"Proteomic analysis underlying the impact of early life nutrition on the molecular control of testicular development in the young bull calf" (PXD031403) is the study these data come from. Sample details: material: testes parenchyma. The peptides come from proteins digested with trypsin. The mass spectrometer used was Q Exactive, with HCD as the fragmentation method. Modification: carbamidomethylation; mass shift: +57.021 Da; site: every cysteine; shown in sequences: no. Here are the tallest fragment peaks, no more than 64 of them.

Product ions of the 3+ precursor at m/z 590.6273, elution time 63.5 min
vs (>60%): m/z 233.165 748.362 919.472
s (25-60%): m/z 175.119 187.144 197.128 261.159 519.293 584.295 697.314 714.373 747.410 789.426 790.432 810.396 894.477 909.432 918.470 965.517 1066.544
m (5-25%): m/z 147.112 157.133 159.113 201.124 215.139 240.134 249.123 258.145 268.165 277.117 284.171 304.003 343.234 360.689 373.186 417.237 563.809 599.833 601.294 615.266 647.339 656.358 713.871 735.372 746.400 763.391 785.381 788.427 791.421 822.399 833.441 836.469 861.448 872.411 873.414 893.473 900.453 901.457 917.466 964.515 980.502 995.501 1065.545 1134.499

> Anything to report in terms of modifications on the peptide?
Negative.

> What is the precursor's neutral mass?
Result 1768.860 Da; calc: (m/z − 1.00728) × 3.

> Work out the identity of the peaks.
147.112 -> y1 | 258.145 -> y2-NH3 | 519.293 -> y4 | 601.294 -> b5 | 735.372 -> y6 | 748.362 -> b6 | 822.399 -> y7 | 861.448 -> b7 | 909.432 -> y8

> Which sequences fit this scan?
VDRTEFISSTDPFQK
Confidence: almost certain
Next best: none

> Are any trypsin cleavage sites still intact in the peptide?
Missed after R3; count 1.

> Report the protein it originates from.
Coiled-coil domain containing 134 (CCDC134, E1BFW1), residues 184 to 198.